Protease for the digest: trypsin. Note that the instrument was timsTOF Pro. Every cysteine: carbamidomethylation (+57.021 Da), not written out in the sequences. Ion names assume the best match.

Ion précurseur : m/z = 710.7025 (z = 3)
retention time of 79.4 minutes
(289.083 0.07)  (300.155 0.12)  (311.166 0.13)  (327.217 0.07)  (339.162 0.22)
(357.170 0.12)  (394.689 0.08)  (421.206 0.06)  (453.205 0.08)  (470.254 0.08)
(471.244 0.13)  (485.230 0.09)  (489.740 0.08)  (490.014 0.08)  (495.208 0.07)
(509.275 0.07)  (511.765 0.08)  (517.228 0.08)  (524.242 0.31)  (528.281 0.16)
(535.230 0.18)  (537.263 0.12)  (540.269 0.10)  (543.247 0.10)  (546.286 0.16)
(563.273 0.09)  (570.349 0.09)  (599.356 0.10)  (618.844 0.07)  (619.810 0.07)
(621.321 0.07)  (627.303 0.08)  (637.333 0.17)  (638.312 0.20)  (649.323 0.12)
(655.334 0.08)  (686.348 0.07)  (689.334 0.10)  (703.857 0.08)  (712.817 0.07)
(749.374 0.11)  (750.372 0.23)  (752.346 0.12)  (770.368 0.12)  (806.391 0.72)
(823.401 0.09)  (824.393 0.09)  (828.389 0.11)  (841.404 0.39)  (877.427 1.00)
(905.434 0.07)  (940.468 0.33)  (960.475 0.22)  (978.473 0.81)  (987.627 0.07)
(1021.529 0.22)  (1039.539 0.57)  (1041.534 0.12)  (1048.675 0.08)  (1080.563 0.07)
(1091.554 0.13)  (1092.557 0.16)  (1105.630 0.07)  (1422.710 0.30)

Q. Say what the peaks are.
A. 535.23 = y(5)+, 749.37 = y(7)+ +TL, 806.39 = y(8)+ +G, 877.43 = y(9)+ +A, 978.47 = y(10)+ +T, 489.74 = y(10)++, 1091.55 = y(11)+ +I, 546.29 = y(11)++, 357.17 = b(3)+ +ENI, 655.33 = b(6)+ +NAL, 770.37 = b(7)+ +D, 841.40 = b(8)+ +A, 940.47 = b(9)+ +V, 1039.54 = b(10)+ +V, 517.23 = y(5)-H2O+, 394.69 = y(8)-H2O++, 960.48 = y(10)-H2O+, 339.16 = b(3)-H2O+, 453.21 = b(4)-H2O+, 524.24 = b(5)-H2O+, 637.33 = b(6)-H2O+, 638.31 = b(6)-NH3+, 752.35 = b(7)-H2O+, 823.40 = b(8)-H2O+, 824.39 = b(8)-NH3+, 1021.53 = b(10)-H2O+, 300.16 = internal ALD, 1092.56 = y(11)+ M+1

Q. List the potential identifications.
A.
1) ENINALDAVVITAGTLESGDK, probability 99%

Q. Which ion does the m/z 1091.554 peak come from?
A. The identity of the m/z 1091.554 peak is y(11)+: the last 11 residues (ITAGTLESGDK), charge 1+.

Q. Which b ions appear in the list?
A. b3, b6, b7, b8, b9 and b10.